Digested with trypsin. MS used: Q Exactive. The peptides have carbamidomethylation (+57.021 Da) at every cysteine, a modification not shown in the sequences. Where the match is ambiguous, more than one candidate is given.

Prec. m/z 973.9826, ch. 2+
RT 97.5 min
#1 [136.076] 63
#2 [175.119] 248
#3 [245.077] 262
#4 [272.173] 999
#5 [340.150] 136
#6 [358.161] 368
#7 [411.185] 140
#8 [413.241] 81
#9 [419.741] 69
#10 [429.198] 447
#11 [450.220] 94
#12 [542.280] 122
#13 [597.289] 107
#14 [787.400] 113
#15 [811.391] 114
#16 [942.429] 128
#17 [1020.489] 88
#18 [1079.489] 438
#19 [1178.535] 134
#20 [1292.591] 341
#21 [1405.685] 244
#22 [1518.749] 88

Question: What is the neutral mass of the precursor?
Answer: The neutral mass is 1945.951 Da, from (m/z − 1.00728) × 2.

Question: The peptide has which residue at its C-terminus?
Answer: Lysine, written K.

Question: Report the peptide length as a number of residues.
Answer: A total of 17 residues.

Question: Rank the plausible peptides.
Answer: EDLALLNVHMDVFSSEK
Reliability: 0.99

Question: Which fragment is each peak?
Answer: 450.220: y4; 597.289: y5; 811.391: y7; 942.429: y8; 1079.489: y9; 1178.535: y10; 1292.591: y11; 1405.685: y12; 1518.749: y13; 245.077: b2; 358.161: b3; 429.198: b4; 542.280: b5; 340.150: b3-H2O; 411.185: b4-H2O; 413.241: int DLAL

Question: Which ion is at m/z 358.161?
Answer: m/z: 358.161 | Ion: b3 | Description: the first 3 residues (EDL), charge 1+

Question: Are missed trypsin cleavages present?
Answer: None.

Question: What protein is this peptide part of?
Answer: Arginine--tRNA ligase (argS, A1B373), residues 247 to 263.